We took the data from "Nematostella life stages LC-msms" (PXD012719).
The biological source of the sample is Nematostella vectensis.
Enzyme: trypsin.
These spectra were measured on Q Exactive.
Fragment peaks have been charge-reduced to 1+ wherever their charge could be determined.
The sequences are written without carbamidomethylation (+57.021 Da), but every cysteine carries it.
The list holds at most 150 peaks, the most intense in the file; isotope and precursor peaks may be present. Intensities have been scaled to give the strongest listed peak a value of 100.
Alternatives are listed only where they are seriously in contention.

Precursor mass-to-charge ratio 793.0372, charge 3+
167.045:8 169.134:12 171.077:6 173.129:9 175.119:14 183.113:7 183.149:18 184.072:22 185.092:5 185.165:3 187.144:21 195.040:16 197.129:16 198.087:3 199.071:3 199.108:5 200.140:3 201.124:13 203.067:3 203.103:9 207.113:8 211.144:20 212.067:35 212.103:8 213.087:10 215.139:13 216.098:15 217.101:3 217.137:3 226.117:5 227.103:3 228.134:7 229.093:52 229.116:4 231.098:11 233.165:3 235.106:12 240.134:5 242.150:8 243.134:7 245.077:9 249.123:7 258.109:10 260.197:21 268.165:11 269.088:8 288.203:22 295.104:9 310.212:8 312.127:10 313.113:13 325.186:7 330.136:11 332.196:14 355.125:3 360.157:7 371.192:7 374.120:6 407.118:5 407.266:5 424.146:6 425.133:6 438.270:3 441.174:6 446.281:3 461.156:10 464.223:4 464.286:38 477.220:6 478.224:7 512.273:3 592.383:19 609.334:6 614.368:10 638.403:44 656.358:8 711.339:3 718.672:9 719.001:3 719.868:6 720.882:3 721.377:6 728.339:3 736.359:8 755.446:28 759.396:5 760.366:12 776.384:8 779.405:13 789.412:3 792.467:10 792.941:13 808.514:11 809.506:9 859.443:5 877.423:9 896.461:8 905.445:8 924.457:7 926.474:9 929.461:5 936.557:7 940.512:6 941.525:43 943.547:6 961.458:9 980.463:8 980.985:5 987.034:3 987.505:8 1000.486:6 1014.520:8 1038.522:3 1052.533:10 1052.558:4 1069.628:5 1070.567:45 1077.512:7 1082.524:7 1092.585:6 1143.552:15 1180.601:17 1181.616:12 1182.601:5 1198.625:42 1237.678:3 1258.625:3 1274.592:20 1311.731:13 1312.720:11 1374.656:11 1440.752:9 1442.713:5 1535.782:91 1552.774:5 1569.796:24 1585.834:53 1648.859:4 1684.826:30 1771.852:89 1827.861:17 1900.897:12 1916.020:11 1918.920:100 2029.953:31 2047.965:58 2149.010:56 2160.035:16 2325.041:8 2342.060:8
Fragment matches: {"260.197": "y2 +LK", "407.266": "y3 +F", "464.286": "y4 +G", "592.383": "y5 +K", "755.446": "y6 +Y", "941.525": "y7 +W", "1070.567": "y8 +E", "1198.625": "y9 +Q", "656.358": "y10²⁺ +L", "1440.752": "y11 +E", "720.882": "y11²⁺", "1569.796": "y12 +E", "1684.826": "y13 +D", "1771.852": "y14 +S", "1918.920": "y15 +F", "2047.965": "y16 +E", "2149.010": "y17 +T", "229.093": "b2 +NN", "1052.558": "y8-H2O", "1552.774": "y12-NH3", "877.423": "y14-H2O²⁺", "1900.897": "y15-H2O", "2029.953": "y16-H2O", "212.067": "b2-NH3", "312.127": "b3-H2O", "313.113": "b3-NH3", "441.174": "b4-H2O", "198.087": "internal NT-H2O", "203.067": "internal SD", "203.103": "internal TE-CO", "207.113": "internal FS-CO", "213.087": "internal TE-H2O", "215.139": "internal EL-CO", "216.098": "internal NT", "231.098": "internal TE", "235.106": "internal FS", "242.150": "internal LQ", "243.134": "internal EL", "245.077": "internal DE", "258.109": "internal QE", "371.192": "internal ELQ", "374.120": "internal DEE", "217.101": "internal NT+i"}
Sequence: NNTEFSDEELQEWYKGFLK
Confidence: 99%
Close rivals: n/a
Mods: none; Monoisotopic mass: 2376.0910 Da; Share of listed intensity explained: 47%; Cleavages seen: 16 of 18; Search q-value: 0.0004; Protein: EF-hand domain-containing protein (NEMVEDRAFT_v1g86632, A7RMB5); Protein positions: 18-36; Protein's organism: Nematostella vectensis; Measured neutral mass: 2376.090 Da; Stretches of unproven order: L18-K19